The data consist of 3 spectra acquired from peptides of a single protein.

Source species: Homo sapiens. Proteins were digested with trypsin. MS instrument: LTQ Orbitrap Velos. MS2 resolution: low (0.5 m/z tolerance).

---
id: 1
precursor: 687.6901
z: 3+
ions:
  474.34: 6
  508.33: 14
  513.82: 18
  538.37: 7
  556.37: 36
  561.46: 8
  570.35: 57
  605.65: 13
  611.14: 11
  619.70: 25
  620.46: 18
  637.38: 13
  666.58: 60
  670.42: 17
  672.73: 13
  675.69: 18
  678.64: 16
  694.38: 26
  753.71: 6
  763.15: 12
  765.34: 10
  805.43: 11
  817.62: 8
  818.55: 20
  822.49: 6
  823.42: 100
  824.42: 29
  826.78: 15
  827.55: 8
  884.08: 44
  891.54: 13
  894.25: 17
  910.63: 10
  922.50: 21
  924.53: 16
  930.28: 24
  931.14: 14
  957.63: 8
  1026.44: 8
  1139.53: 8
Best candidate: M[Oxidation]FNQDIEK[Label:2H(4)]LVEGEEVVR[Label:13C(6)] 99%
Matched peaks: y4 (508.33); b8²⁺ (513.82); b9-H2O²⁺ (561.46); b9²⁺ (570.35); b10²⁺ (619.70); y5 (637.38); y6 (694.38); y13²⁺ (763.15); b6 (765.34); y7-H2O (805.43); y7 (823.42); y7 isotope (824.42); y15²⁺ (884.08); b15²⁺ (891.54); b7 (894.25); y8 (922.50); y16²⁺ (957.63); b8 (1026.44); b9 (1139.53)

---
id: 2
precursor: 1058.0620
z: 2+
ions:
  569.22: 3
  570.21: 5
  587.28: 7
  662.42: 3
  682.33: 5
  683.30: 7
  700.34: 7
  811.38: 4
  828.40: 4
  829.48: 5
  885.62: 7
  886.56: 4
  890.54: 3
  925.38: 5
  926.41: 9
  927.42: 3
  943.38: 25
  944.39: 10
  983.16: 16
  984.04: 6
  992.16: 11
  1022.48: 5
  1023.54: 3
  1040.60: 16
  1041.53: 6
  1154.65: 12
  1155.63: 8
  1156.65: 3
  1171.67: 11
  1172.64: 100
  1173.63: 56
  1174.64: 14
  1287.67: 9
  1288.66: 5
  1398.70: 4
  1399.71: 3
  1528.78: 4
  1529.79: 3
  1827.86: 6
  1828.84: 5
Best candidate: NTELELQDPGQVEK[Label:2H(4)]EIHK[Label:2H(4)] 99%
Matched peaks: b5-H2O (569.22); b5-NH3 (570.21); b5 (587.28); y5 (662.42); b6-H2O (682.33); b6-NH3 (683.30); b6 (700.34); b7-NH3 (811.38); b7 (828.40); y14²⁺ (829.48); y7 (890.54); b8-H2O (925.38); b8-NH3 (926.41); b8-NH3 isotope (927.42); b8 (943.38); b8 isotope (944.39); b17²⁺ (983.16); y17-H2O²⁺ (992.16); b9-H2O (1022.48); b9 (1040.60); b9 isotope (1041.53); y10-H2O (1154.65); y10 (1172.64); y10 isotope (1173.63); y11 (1287.67); y11 isotope (1288.66); y12-NH3 (1398.70); y12-NH3 isotope (1399.71); y13 (1528.78); y13 isotope (1529.79); b16 (1827.86); b16 isotope (1828.84)

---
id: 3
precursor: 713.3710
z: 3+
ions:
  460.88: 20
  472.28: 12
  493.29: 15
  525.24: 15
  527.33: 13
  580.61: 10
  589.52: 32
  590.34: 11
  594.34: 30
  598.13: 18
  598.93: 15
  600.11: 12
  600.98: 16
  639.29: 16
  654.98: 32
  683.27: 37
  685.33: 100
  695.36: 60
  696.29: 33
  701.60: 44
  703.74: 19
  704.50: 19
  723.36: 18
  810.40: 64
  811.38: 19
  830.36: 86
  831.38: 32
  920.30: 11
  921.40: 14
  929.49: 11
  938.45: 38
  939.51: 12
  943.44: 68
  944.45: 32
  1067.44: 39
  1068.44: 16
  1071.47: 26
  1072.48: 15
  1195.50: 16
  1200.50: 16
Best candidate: NR[Label:13C(6)15N(4)]YSWLLQEQSETATK[Label:13C(6)15N(2)]R[Label:13C(6)15N(4)] 99%
Matched peaks: y8-H2O²⁺ (460.88); b7²⁺ (472.28); y4 (493.29); y9-H2O²⁺ (525.24); b8-H2O²⁺ (527.33); y5 (594.34); y10²⁺ (598.13); b9²⁺ (600.98); y11²⁺ (654.98); y6 (723.36); y7 (810.40); y7 isotope (811.38); b6 (830.36); b6 isotope (831.38); y15²⁺ (929.49); y8 (938.45); y8 isotope (939.51); b7 (943.44); b7 isotope (944.45); y9 (1067.44); y9 isotope (1068.44); b8 (1071.47); b8 isotope (1072.48); y10 (1195.50); b9 (1200.50)

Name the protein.
Interferon-induced GTP-binding protein Mx2 (MX2, P20592).

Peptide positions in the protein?
NTELELQDPGQVEKEIHK (175-192), MFNQDIEKLVEGEEVVR (428-444), NRYSWLLQEQSETATKR (673-689).

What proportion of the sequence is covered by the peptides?
Out of 715 residues, 52; that is 7%.